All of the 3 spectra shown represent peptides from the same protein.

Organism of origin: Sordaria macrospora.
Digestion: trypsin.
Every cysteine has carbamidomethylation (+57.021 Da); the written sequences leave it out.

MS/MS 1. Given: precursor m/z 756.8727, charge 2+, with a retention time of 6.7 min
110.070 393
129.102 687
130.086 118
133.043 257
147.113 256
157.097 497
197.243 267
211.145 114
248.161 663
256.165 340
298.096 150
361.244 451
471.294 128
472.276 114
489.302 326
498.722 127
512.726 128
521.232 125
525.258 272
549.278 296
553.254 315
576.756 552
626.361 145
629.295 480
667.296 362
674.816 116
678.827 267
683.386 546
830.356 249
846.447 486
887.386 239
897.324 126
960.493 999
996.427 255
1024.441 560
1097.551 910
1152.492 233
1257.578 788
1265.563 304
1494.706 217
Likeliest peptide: GVVCHNYGHQLTK (confidence 99%)
Explained peaks:
ion	m/z
Imm-H	110.070
a(2)	129.102
y(1)-NH3	130.086
Imm-C(cam)	133.043
y(1)	147.113
b(2)	157.097
y(2)	248.161
b(3)	256.165
int CH	298.096
y(3)	361.244
y(4)-H2O	471.294
y(4)-NH3	472.276
y(4)	489.302
b(9)^2	512.726
a(5)	525.258
y(9)^2	549.278
b(5)	553.254
b(10)^2	576.756
y(5)	626.361
y(10)^2	629.295
b(6)	667.296
b(12)-H2O^2	674.816
y(11)^2	678.827
y(6)	683.386
b(7)	830.356
y(7)	846.447
b(8)	887.386
y(8)	960.493
b(9)	1024.441
y(9)	1097.551
b(10)	1152.492
y(10)	1257.578

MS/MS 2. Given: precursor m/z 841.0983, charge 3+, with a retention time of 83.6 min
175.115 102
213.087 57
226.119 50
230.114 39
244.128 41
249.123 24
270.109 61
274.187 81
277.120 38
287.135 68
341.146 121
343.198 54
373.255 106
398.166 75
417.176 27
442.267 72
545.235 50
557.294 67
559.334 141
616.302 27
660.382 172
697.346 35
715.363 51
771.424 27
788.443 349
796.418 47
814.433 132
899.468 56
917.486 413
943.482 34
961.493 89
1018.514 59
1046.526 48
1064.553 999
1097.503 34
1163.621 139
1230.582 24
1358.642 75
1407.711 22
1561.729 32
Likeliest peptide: DKVVDGTVFGPDQVFEQTWVVR (confidence 99%)
Explained peaks:
ion	m/z
int PD	213.087
b(2)-H2O	226.119
int QT	230.114
b(2)	244.128
int FE-CO	249.123
int GPD	270.109
y(2)	274.187
int FE	277.120
int PDQ	341.146
b(3)	343.198
y(3)	373.255
int GPDQ	398.166
int FGPD	417.176
b(4)	442.267
int EQTW	545.235
b(5)	557.294
y(4)	559.334
y(5)	660.382
b(7)-H2O	697.346
b(7)	715.363
y(6)-NH3	771.424
y(6)	788.443
b(8)-H2O	796.418
b(8)	814.433
y(7)-H2O	899.468
y(7)	917.486
b(9)-H2O	943.482
b(9)	961.493
b(10)	1018.514
y(8)	1064.553
y(9)	1163.621

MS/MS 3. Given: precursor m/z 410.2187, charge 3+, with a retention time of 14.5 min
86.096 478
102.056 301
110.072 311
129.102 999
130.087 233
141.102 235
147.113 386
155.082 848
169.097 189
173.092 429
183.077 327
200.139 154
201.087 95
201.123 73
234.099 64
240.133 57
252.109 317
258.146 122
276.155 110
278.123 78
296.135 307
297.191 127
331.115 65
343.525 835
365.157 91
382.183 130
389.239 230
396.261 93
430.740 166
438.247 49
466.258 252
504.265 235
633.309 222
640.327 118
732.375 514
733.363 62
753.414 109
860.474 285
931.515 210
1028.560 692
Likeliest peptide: EAPAKVEDLEK (confidence 99%)
Explained peaks:
ion	m/z
Imm-L/I	86.096
a(1)	102.056
y(1)-H2O	129.102
y(1)-NH3	130.087
int AP-CO	141.102
y(1)	147.113
int AP	169.097
a(2)	173.092
b(2)-H2O	183.077
int AK	200.139
b(2)	201.087
b(5)-H2O^2	240.133
y(2)-H2O	258.146
y(2)	276.155
int PAK	297.191
y(9)^3	343.525
y(3)	389.239
int PAKV	396.261
y(7)^2	430.740
y(8)^2	466.258
y(4)	504.265
y(5)	633.309
int PAKVED	640.327
y(6)	732.375
y(7)	860.474
y(8)	931.515
y(9)	1028.560

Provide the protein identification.
ZZ-type domain-containing protein (SMACR_07844, A0A8S8ZQ93).

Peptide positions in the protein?
GVVCHNYGHQLTK (386-398), DKVVDGTVFGPDQVFEQTWVVR (773-794), EAPAKVEDLEK (900-910).

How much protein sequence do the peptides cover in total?
46 of 1000 residues covered (5%).